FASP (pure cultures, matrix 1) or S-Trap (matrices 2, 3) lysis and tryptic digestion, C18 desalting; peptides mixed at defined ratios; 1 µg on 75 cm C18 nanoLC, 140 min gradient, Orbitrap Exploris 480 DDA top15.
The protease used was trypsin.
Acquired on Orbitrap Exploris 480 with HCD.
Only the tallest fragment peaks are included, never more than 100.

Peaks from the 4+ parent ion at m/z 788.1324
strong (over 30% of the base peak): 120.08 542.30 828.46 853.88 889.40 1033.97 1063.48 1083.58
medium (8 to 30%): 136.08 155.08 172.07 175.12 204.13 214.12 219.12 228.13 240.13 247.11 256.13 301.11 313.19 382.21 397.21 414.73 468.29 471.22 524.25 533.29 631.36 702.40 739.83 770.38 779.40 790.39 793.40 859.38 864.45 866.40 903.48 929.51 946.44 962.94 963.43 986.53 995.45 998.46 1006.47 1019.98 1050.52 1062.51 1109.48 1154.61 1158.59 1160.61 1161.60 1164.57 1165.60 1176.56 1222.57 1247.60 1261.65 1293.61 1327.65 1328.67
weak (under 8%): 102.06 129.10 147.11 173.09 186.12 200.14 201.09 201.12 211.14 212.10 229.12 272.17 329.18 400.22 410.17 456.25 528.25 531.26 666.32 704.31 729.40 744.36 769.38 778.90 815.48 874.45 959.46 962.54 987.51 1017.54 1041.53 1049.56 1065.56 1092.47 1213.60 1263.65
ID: RDATTEDEDRFAAIDAFAAPGTPLNESLR [90%]
Mods: none | Chemical formula: C134H209N39O49 | Theoretical neutral mass: 3148.5061 Da | Mass error: -1.8 ppm | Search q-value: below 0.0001 | Precursor neutral mass: 3148.500 Da
Assigned peaks: Imm-E (102.06); Imm-F (120.08); PG internal (155.08); AT internal (173.09); y1 (175.12); LN-CO internal (200.14); PL internal (211.14); LN internal (228.13); ID internal (229.12); AAP internal (240.13); PGT internal (256.13); y7 2+ (414.73); y8-H2O 2+ (456.25); y10-H2O 2+ (533.29); y10 2+ (542.30); b12 2+ (704.31); b13 2+ (739.83); y7 (828.46); b15 2+ (853.88); b16 2+ (889.40); y8 (929.51); b17 2+ (962.94); y9 (986.53); b18 2+ (998.46); b19 2+ (1033.97); y10-H2O (1065.56); y10 (1083.58); y11 (1154.61)
Probably co-isolated: VTC[+57.0215]GISINNLALNENDIGEYR, 3+, precursor 789.06. Ions: b2 (201.12); y4 (524.25); b5 (531.26); y7 (866.40); b9 (959.46); y8 (995.45); y9 (1109.48); y10 (1222.57); y11 (1293.61)